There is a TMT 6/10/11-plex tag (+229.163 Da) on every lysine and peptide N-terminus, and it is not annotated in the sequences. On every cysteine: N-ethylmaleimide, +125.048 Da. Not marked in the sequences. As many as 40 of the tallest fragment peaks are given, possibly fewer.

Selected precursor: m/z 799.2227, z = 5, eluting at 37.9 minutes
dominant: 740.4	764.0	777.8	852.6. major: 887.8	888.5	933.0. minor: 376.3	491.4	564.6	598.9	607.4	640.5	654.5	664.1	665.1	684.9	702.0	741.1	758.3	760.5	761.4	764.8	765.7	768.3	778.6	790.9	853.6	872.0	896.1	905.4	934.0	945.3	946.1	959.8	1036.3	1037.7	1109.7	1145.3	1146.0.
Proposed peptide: TEEGLQGHDHKEVALDAPSPDRTPEVSFDK
Confidence: high, 90%
Mass error: +6.0 ppm
Explained intensity: 52%
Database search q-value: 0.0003
Order not shown by the fragments: T1-D9, H10-K11, E12-V13, A14-L15, P18-S19, P20-D21, R22-F28
Ion assignments:
m/z 764.0: b17(3+)
m/z 852.6: y13(2+)
m/z 740.4: b16(3+)
m/z 933.0: y21(3+)
m/z 702.0: b15(3+)
m/z 598.9: b9(2+)
m/z 1145.3: b17(2+)
m/z 896.1: b21(3+)
m/z 654.5: y9(2+)
m/z 768.3: y19(3+)
m/z 760.5: y11(2+)
m/z 376.3: y1
m/z 491.4: y2
m/z 1109.7: b16(2+)
m/z 1037.7: y17(2+)
m/z 945.3: y15(2+)

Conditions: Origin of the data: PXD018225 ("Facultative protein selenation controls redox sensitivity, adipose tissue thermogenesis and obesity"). Material from Mus musculus was analysed. Peptides were produced with trypsin as the protease. Instrument used: LTQ Orbitrap Velos. Fragmentation used: CID. Fragment m/z values are accurate only to about 0.5.